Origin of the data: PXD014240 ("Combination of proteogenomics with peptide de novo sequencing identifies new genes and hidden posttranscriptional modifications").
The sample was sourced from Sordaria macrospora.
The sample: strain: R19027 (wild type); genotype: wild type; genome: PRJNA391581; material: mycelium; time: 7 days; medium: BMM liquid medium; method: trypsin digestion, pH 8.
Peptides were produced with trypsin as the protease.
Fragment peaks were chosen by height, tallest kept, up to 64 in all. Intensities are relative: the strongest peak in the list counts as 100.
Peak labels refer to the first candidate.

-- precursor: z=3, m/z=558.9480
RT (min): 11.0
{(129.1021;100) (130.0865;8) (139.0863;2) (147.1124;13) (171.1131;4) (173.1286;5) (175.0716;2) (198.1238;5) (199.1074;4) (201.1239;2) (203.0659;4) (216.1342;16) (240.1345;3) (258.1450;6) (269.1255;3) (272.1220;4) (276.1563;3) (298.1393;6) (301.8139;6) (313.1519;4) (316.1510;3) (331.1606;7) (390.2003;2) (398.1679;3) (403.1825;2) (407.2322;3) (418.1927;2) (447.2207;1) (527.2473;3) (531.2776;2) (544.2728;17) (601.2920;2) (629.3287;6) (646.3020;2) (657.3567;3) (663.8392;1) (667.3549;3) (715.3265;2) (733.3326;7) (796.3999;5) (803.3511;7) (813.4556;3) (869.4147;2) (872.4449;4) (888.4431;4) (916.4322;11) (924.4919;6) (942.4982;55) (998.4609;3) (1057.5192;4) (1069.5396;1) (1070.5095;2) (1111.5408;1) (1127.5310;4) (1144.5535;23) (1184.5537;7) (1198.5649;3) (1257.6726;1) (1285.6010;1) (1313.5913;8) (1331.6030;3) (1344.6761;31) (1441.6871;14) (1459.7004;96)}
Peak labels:
129.1021,y1-18
130.0865,y1-17
147.1124,y1
173.1286,SL-28 internal
175.0716,DS-28 internal
198.1238,b2-18
199.1074,b2-17
201.1239,SL internal
203.0659,DS internal
216.1342,b2
258.1450,y2-18
269.1255,PGN internal
276.1563,y2
298.1393,DSL-18 internal
313.1519,b3-18
316.1510,DSL internal
331.1606,b3
390.2003,y3
398.1679,PGNE internal
403.1825,DSLS internal
407.2322,y7^2
418.1927,b4
447.2207,y4
527.2473,y5-17
531.2776,b5
544.2728,y5
629.3287,y11^2
657.3567,y6
663.8392,y12-18^2
715.3265,b7-18
733.3326,b7
813.4556,y7
924.4919,y8-18
942.4982,y8
1057.5192,y9
1127.5310,y10-17
1144.5535,y10
1344.6761,y12
1441.6871,y13-18
1459.7004,y13
Putative peptide: SKDSLSDERLPGNEK - 99%
Elemental formula: C68H115N21O28; Precursor mass error: +0.1 ppm; Intensity explained: 84%; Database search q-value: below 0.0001; Protein: RRP1 protein (SMACR_01202, A0A8S8ZSV5); Protein positions: 290-304; Order not shown by the fragments: S1-K2